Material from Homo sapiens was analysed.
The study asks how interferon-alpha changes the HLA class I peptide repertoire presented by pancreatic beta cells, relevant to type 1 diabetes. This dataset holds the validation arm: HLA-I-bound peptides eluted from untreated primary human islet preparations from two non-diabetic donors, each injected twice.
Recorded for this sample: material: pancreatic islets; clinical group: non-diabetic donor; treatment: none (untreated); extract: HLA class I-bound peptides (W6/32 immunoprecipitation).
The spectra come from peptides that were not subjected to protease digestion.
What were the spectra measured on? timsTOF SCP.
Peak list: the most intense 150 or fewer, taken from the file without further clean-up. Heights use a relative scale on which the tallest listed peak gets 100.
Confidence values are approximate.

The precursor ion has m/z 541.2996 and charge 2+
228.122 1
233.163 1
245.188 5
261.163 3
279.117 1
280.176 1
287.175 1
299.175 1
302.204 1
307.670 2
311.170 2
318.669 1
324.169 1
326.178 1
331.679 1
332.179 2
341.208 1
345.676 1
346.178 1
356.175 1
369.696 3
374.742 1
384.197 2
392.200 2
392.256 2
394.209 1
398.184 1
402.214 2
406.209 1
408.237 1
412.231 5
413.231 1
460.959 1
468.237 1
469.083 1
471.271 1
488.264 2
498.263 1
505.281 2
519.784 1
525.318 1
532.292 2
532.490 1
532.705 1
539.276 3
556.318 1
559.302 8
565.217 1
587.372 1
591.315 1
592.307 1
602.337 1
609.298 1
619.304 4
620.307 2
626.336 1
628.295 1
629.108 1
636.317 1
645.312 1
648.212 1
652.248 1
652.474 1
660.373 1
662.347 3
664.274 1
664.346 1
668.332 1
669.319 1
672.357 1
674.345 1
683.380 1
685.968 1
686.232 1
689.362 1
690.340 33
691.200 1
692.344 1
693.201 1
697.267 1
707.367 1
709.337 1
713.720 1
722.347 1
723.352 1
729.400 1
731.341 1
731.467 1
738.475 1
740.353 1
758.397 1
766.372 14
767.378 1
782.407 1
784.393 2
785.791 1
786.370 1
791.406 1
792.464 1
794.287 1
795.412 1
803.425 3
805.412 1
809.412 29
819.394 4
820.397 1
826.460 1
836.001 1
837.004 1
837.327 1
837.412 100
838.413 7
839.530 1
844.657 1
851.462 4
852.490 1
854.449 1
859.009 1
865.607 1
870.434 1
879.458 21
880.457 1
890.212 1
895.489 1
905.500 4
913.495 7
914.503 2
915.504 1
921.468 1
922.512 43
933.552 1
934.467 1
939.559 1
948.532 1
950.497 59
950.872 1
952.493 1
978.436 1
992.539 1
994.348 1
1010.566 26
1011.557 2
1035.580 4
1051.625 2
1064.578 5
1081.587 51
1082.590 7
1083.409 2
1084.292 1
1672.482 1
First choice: APSRFMFLL [99%]
Modifications: none; Precursor mass error: +5.2 ppm; Bond coverage: 8 of 8; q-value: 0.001; Protein: Endoplasmic reticulum resident protein 27 (ERP27, Q96DN0); Residues: 4-12; Organism: Homo sapiens
Fragment annotation: int(FL-CO) (233.163), y2 (245.188), int(FL) (261.163), int(FM) (279.117), b6^2+ (345.676), int(MFL) (392.200), y3 (392.256), b4 (412.231), b4 M+1 (413.231), int(PSRF) (488.264), y4-H2O (505.281), precursor-H2O^2+ (532.292), int(FMFL) (539.276), b5 (559.302), int(PSRFM) (619.304), int(PSRFM) M+1 (620.307), a6 (662.347), b6 (690.340), int(PSRFMF) (766.372), int(PSRFMF) M+1 (767.378), a7 (809.412), b7-H2O (819.394), b7-H2O M+1 (820.397), y6 (826.460), b7 (837.412), b7 M+1 (838.413), y7-H2O (895.489), y7 (913.495), y7 M+1 (914.503), y7 M+2 (915.504), a8 (922.512), b8 (950.497), y8-H2O (992.539), y8 (1010.566), y8 M+1 (1011.557), precursor (1081.587), precursor M+1 (1082.590)